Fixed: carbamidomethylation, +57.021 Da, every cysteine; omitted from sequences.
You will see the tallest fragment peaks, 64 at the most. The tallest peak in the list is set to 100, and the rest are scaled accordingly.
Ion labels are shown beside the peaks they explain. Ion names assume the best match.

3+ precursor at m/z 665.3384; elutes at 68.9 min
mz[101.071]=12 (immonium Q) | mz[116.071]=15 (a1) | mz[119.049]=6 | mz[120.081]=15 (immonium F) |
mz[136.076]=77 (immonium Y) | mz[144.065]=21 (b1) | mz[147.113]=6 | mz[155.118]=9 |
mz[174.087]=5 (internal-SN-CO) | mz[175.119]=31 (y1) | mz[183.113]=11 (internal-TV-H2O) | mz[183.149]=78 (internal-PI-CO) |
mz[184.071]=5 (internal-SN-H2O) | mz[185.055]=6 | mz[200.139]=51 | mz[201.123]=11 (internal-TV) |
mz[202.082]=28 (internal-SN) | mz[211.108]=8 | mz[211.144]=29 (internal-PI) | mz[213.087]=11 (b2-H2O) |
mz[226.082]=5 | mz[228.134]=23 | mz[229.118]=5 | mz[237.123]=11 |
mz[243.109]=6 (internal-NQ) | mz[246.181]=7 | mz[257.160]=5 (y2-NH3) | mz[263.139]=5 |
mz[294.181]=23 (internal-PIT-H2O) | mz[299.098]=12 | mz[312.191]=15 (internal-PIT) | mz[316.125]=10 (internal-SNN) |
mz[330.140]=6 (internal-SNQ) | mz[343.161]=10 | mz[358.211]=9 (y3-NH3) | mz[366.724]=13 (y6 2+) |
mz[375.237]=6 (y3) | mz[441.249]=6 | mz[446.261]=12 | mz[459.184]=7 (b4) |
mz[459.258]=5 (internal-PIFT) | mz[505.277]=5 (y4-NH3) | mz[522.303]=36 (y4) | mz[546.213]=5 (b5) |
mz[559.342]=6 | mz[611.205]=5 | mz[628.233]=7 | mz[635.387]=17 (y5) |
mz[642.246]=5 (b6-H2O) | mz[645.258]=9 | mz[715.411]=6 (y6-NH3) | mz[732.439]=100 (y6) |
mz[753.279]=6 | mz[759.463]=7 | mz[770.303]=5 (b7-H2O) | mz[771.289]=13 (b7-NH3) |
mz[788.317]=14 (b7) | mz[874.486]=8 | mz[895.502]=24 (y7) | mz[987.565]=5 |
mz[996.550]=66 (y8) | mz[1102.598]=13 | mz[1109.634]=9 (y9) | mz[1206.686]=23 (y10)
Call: [Acetyl]-TSNNSNQPITYPIFTVR
Certainty: 0.99
Mods: acetylation on the N-terminus
Elemental formula: C88H136N24O29
Monoisotopic mass: 1992.9905 Da
Precursor mass error: +1.4 ppm
Share of listed intensity explained: 76%
Bond coverage: 12 of 16
From protein: Cytochrome b559 subunit beta (psbF, Q8KPP2)
Location: 2-18
Measured neutral mass: 1992.993 Da
Order taken from the database: S2-N4, N6-Q7, T15-V16

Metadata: Origin (species): Synechococcus elongatus PCC 7942 = FACHB-805. Sample details: strain: PCC 7942; material: isolated thylakoid membranes; genotype: wild type; medium: BG11; treatment: growth light (40 µmol photons m-2 s-1); time: 14 days. The peptides come from proteins digested with trypsin. Instrument | Q Exactive.